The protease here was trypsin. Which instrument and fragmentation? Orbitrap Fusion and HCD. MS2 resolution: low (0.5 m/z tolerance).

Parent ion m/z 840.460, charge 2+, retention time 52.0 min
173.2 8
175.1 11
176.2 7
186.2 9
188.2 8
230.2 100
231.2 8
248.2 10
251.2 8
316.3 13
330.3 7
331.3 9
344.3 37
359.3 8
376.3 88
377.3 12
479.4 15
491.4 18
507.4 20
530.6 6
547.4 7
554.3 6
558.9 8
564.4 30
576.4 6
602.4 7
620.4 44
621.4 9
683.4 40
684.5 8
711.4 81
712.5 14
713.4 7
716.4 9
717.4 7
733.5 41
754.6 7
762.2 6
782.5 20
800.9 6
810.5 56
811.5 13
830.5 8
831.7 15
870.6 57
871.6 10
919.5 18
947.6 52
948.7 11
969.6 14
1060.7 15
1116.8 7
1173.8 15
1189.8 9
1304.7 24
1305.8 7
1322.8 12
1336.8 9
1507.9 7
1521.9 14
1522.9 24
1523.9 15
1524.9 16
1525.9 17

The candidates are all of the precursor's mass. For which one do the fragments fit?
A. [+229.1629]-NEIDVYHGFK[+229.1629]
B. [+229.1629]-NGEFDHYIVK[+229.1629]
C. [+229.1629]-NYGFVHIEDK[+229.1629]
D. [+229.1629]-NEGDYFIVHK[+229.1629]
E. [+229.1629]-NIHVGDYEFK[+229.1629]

[+229.1629]-NYGFVHIEDK[+229.1629], listed as C. b and y ions that find a matching peak: 7 for A, 5 for B, 20 for C, 5 for D and 4 for E.

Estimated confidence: 99%
Marked peaks:
| m/z | ion |
|---|---|
| 376.3 | y1 |
| 491.4 | y2 |
| 620.4 | y3 |
| 733.5 | y4 |
| 870.6 | y5 |
| 969.6 | y6 |
| 1116.8 | y7 |
| 558.9 | y7²⁺ |
| 1173.8 | y8 |
| 1336.8 | y9 |
| 344.3 | b1 |
| 507.4 | b2 |
| 564.4 | b3 |
| 711.4 | b4 |
| 810.5 | b5 |
| 947.6 | b6 |
| 1060.7 | b7 |
| 1189.8 | b8 |
| 1304.7 | b9 |
| 359.3 | y1-NH3 |
| 602.4 | y3-H2O |
| 716.4 | y4-NH3 |
| 547.4 | b3-NH3 |
| 316.3 | a1 |
| 479.4 | a2 |
| 683.4 | a4 |
| 782.5 | a5 |
| 919.5 | a6 |
| 831.7 | precursor-H2O²⁺ |
| 377.3 | y1 isotope |
| 621.4 | y3 isotope |
| 712.5 | b4 isotope |
| 811.5 | b5 isotope |
| 871.6 | y5 isotope |
| 948.7 | b6 isotope |
| 1305.8 | b9 isotope |